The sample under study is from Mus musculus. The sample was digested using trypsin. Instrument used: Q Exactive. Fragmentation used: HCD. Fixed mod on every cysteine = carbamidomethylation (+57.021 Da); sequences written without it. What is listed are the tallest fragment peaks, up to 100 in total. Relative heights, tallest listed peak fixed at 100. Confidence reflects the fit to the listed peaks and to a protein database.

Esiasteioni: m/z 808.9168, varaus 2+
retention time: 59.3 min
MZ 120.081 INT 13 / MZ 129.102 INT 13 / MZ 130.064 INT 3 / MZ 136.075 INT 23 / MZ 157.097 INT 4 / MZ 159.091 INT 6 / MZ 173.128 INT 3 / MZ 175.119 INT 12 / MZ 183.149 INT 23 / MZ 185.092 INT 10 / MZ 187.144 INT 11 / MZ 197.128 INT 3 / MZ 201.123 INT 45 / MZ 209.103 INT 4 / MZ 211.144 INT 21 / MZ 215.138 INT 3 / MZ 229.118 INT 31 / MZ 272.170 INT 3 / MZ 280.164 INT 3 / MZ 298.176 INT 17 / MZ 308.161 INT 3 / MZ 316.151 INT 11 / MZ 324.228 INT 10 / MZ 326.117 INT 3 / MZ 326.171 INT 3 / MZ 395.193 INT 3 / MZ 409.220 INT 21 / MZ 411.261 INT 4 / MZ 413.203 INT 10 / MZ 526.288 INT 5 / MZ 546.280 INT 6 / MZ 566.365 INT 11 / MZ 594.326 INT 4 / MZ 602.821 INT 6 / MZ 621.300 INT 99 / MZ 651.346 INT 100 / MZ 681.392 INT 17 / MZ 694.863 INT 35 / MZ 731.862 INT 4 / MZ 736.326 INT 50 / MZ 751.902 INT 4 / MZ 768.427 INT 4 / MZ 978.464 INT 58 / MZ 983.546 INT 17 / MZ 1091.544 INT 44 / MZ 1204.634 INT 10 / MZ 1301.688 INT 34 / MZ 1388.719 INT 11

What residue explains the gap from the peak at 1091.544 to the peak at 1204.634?
Difference 113.090, in line with leucine or isoleucine (L/I) (residue mass 113.084).

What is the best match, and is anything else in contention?
DISPLLK(+114.04)DPDSFR
How sure: high

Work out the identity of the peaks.
y10²⁺ 651.346
y5 621.300
y7 978.464
y6 736.326
a2 201.123
y8 1091.544
y11²⁺ 694.863
y10 1301.688
b2 229.118
PL-CO internal 183.149
PL internal 211.144
y3 409.220
ISP internal 298.176
PLLK(+114.04)D internal 681.392
Imm-F 120.081
y1 175.119
PLLK(+114.04) internal 566.365
b3 316.151
y11 1388.719
PLL internal 324.228
y9 1204.634
b4 413.203
SP internal 185.092
y9²⁺ 602.821
y8²⁺ 546.280
b5 526.288
SP-CO internal 157.097
ISPL internal 411.261
ISP-H2O internal 280.164
b4-H2O 395.193

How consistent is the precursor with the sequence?
The calculated m/z equals 808.9176; accordingly, the error equals -1.0 ppm.